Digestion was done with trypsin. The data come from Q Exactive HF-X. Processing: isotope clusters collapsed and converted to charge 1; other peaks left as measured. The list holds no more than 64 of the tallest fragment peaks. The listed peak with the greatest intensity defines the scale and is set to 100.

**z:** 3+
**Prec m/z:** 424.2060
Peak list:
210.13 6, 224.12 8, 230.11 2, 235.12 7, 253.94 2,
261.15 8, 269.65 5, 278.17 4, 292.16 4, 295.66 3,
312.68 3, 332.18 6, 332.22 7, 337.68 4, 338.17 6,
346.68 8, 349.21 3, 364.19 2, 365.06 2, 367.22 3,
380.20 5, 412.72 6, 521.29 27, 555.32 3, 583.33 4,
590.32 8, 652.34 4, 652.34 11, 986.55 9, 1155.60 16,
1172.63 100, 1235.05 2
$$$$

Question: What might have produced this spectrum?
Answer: {"WR[Label:13C(6)]PHS[Phospho]PGWR[Label:13C(6)]": "very strong, 99%"}

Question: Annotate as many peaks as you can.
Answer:
367.22 y2+
521.29 y4+
261.15 y4++
349.21 b2+
583.33 b4+
292.16 b4++
590.32 y5-H3PO4+
295.66 y5-H3PO4++
364.19 y6-H3PO4++
412.72 y7-H3PO4++
986.55 y8-H3PO4+
332.18 b2-NH3+
652.34 b5-H3PO4+
555.32 a4+

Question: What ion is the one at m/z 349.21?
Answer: The identity of the m/z 349.21 peak is b2+: the first 2 residues (WR), charge 1+.